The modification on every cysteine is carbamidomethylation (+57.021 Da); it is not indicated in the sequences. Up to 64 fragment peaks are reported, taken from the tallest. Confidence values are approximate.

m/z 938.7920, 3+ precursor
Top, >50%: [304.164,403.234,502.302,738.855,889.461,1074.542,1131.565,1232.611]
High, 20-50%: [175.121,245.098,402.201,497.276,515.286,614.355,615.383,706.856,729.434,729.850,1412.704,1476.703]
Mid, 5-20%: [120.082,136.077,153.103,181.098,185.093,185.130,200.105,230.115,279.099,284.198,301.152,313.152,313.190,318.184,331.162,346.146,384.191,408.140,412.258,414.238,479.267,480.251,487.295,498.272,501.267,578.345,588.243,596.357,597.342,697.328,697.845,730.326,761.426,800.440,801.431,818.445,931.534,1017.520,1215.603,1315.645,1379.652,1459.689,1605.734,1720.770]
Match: TTQALVFGIYDEPM[Oxidation]TGGQCNLVVER (prob. 0.99)
Theoretical neutral mass: 2813.3364 Da | Precursor mass error: +6.3 ppm | Matched intensity: 89% | Protein's organism: Arabidopsis thaliana | Measured neutral mass: 2813.354 Da
Peaks accounted for:
120.082 → immonium F
136.077 → immonium Y
175.121 → y1
185.093 → b2-H2O
185.130 → int AL
200.105 → int QA
230.115 → int TQ
245.098 → int PM[Oxidation]
279.099 → int YD
284.198 → int ALV
301.152 → int TQA
304.164 → y2
313.152 → b3-H2O
313.190 → int QAL
318.184 → int FGI
331.162 → b3
346.146 → int PM[Oxidation]T
384.191 → b4-H2O
402.201 → b4
403.234 → y3
408.140 → int YDE
412.258 → int QALV
414.238 → int TQAL
497.276 → b5-H2O
502.302 → y4
515.286 → b5
614.355 → b6
615.383 → y5
706.856 → y13-CH4SO²⁺
729.434 → y6
729.850 → y13-H2O²⁺
738.855 → y13²⁺
761.426 → b7
800.440 → b8-H2O
818.445 → b8
889.461 → y7
931.534 → b9
1017.520 → y8
1074.542 → y9
1131.565 → y10
1232.611 → y11
1315.645 → y12-CH4SO
1379.652 → y12
1412.704 → y13-CH4SO
1459.689 → y13-NH3
1476.703 → y13
1605.734 → y14
1720.770 → y15

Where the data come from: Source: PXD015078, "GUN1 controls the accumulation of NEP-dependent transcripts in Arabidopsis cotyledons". The sample was obtained from Arabidopsis thaliana. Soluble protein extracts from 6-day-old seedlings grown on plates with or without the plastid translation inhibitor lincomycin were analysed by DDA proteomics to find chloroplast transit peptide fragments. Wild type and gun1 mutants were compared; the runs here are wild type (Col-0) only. Recorded for this sample: strain: Col-0; genotype: wild type; material: seedlings (cotyledons); treatment: lincomycin; time: 6 days after sowing; extract: soluble protein fraction. Protein cleavage by trypsin. Instrument: Q Exactive.